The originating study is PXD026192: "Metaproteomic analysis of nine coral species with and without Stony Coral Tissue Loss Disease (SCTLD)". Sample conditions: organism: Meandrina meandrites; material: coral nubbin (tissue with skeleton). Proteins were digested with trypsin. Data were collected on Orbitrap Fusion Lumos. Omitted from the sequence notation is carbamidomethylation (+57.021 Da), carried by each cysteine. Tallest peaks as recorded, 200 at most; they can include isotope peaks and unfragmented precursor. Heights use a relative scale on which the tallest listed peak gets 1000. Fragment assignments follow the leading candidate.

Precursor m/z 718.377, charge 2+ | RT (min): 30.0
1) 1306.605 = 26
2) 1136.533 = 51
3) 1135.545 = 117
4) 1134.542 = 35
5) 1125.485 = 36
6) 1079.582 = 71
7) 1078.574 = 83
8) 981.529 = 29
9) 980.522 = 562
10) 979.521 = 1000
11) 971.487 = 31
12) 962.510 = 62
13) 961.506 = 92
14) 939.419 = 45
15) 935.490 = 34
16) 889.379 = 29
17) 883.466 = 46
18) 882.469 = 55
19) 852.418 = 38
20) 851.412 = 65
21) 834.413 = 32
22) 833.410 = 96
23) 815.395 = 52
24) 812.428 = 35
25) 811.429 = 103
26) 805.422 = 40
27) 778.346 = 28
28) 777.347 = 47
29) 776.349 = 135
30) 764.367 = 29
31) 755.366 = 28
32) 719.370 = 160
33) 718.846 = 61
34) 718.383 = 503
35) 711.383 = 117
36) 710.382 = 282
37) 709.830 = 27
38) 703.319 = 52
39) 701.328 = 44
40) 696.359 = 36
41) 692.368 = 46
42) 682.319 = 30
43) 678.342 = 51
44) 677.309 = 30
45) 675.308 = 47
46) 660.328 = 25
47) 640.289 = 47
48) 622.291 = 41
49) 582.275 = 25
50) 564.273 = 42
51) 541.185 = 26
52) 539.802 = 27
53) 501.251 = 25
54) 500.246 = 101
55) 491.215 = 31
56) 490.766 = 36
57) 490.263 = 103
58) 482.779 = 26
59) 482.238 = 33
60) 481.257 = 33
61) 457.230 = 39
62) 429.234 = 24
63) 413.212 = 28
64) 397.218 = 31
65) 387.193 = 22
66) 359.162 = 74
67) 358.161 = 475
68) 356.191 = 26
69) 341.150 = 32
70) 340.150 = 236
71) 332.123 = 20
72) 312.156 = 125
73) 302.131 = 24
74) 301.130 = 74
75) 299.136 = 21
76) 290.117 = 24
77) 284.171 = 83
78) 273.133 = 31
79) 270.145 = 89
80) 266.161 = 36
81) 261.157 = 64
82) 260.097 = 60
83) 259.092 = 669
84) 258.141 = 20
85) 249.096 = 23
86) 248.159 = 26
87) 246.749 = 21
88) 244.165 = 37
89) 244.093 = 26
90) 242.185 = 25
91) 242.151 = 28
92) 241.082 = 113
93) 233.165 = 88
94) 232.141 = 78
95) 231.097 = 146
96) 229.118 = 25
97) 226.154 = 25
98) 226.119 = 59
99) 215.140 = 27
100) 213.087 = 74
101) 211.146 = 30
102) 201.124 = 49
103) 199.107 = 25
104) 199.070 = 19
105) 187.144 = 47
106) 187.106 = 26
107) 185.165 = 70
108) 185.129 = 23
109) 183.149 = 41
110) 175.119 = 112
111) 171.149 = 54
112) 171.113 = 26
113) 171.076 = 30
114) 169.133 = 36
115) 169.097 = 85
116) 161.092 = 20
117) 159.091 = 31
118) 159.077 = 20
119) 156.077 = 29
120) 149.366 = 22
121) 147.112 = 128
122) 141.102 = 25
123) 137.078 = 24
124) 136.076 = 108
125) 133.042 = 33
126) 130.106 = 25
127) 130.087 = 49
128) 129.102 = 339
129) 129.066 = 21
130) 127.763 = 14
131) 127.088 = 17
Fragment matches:
147.11,y(1) +K
284.17,y(2) +H
413.21,y(3) +E
500.25,y(4) +S
710.38,y(6) +PI
811.43,y(7) +T
882.47,y(8) +A
979.52,y(9) +P
490.26,y(9)^2
539.80,y(10)^2 +V
259.09,b(2) +EE
358.16,b(3) +V
457.23,b(4) +V
129.10,y(1)-18
130.09,y(1)-17
266.16,y(2)-18
482.24,y(4)-18
692.37,y(6)-18
397.22,y(7)-18^2
961.51,y(9)-18
481.26,y(9)-18^2
241.08,b(2)-18
340.15,b(3)-18
231.10,a(2)
429.23,a(4)
141.10,internal-PA-28
169.10,internal-PA
171.11,internal-TP-28
183.15,internal-PI-28
199.11,internal-TP
201.12,internal-IS
211.15,internal-PI
229.12,internal-EV
270.15,internal-PAT
564.27,internal-PISEH
130.11,y(1)-18 isotope
260.10,b(2) isotope
341.15,b(3)-18 isotope
359.16,b(3) isotope
490.77,y(9)^2 isotope
501.25,y(4) isotope
711.38,y(6) isotope
812.43,y(7) isotope
883.47,y(8) isotope
962.51,y(9)-18 isotope
980.52,y(9) isotope
981.53,y(9) 2nd isotope
Leading candidate: EEVVPATPISEHK
Reliability: near certain, 99%
Competing matches: none
Modified residues: none | Chemical formula: C63H102N16O22 | Explained intensity: 58% | Bond coverage: 10 of 12 | Order not fixed by the main ion series: P8-I9